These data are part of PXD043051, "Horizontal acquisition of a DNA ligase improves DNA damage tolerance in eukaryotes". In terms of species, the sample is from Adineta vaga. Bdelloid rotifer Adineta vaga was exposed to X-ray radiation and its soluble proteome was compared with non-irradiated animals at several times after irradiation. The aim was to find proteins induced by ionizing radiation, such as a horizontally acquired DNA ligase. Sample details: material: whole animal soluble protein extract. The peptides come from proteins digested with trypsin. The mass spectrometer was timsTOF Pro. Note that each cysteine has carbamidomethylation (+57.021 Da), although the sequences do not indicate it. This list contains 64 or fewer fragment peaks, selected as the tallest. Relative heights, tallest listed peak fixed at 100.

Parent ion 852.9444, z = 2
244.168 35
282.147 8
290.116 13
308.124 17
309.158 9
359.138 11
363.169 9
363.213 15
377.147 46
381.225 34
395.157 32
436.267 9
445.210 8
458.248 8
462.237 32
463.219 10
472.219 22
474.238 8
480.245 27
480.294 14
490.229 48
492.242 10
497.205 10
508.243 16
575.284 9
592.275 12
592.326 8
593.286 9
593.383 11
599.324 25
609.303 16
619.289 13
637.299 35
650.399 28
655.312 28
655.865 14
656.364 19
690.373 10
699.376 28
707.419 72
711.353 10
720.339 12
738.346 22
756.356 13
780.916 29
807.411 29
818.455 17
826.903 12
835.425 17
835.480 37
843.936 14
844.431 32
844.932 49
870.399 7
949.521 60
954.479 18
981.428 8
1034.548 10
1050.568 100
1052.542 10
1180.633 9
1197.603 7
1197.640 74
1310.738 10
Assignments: y10 at 1050.568; y11 at 1197.640; y7 at 707.419; y9 at 949.521; precursor-NH3++ isotope at 844.932; b5-H2O at 490.229; b4-H2O at 377.147; y8 at 835.480; y2 at 244.168; b6-H2O at 637.299; y3 at 381.225; precursor-NH3++ at 844.431; b4 at 395.157; y14++ at 780.916; y6 at 650.399; b6 at 655.312; y13++ at 699.376; a5 at 480.245; y11++ at 599.324; b7-H2O at 738.346; y12++ isotope at 656.364; y8-NH3 at 818.455; b3 at 308.124; b5 at 508.243; y3-H2O at 363.213; y12++ at 655.865; y4 at 480.294; precursor-H2O++ at 843.936; b3-H2O at 290.116; b7 at 756.356; y5 at 593.383; y12 at 1310.738; y13-H2O++ at 690.373; FTN internal at 363.169; b9-NH3 at 981.428; b8 at 870.399
Suggested sequence: GSYSIFTNQGGLVHPK
Match confidence: confident, 99%
Also possible: none found
Explained intensity: 75%
Cleavages seen: 13 of 15
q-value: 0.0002
Observed mass: 1703.874 Da
Order not fixed by the main ion series: G1-S2, P15-K16